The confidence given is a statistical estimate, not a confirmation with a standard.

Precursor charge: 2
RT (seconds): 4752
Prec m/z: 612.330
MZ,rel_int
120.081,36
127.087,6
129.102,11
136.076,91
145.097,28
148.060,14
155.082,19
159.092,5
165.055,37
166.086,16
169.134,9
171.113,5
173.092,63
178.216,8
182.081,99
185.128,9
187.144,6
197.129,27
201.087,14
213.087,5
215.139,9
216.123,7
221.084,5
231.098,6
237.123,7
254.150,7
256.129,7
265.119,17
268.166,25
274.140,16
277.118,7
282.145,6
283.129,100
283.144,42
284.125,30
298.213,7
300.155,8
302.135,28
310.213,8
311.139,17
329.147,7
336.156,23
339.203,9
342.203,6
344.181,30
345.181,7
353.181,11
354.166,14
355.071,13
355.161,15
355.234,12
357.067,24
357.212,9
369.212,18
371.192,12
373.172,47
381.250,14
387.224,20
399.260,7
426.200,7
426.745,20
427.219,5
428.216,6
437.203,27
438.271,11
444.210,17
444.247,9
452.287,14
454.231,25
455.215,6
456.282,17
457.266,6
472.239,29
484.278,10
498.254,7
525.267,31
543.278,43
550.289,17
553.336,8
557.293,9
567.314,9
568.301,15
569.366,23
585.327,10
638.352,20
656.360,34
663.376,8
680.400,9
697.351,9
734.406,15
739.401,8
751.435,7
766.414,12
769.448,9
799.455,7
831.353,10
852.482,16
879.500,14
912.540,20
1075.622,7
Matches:
#1 ATEAVAILTATY: very strong, 99%
PTMs: none
Calculated mass: 1222.6445 Da
Share of listed intensity explained: 60%
Cleavages seen: 10 of 11
Source protein: Mineralization regulator ANKH (ANKH, Q9HCJ1)
Species: Homo sapiens
Precursor neutral mass: 1222.645 Da
Peak labels: {"y1": 182.081, "y2": 283.129, "y3": 354.166, "y4": 455.215, "y5": 568.301, "b2": 173.092, "b3": 302.135, "b4": 373.172, "b5": 472.239, "b6": 543.278, "b7": 656.360, "b8": 769.448, "y2-H2O": 265.119, "y3-H2O": 336.156, "y4-H2O": 437.203, "y5-H2O": 550.289, "y6-H2O": 663.376, "y7-H2O": 734.406, "b2-H2O": 155.082, "b3-H2O": 284.125, "b4-H2O": 355.161, "b5-H2O": 454.231, "b6-H2O": 525.267, "b7-H2O": 638.352, "b8-H2O": 751.435, "b9-H2O": 852.482, "a2": 145.097, "a3": 274.140, "a5": 444.247, "int. AV": 171.113, "int. AI": 185.128, "int. LT-CO": 187.144, "int. LT-H2O": 197.129, "int. EA": 201.087, "int. TE-H2O": 213.087, "int. LT": 215.139, "int. TE": 231.098, "int. EAV-H2O": 282.145, "int. AIL": 298.213, "int. EAV": 300.155, "int. AVAI": 355.234, "int. EAVA": 371.192, "int. LTAT": 387.224, "int. AILT": 399.260, "immonium Y": 136.076}

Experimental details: In terms of species, the sample is from Homo sapiens. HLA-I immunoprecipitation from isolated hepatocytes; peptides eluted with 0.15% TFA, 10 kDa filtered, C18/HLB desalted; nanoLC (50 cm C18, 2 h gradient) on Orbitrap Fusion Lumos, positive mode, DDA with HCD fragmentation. Protease: none. The peptide ions were fragmented by HCD; the mass spectrometer was Orbitrap Fusion Lumos.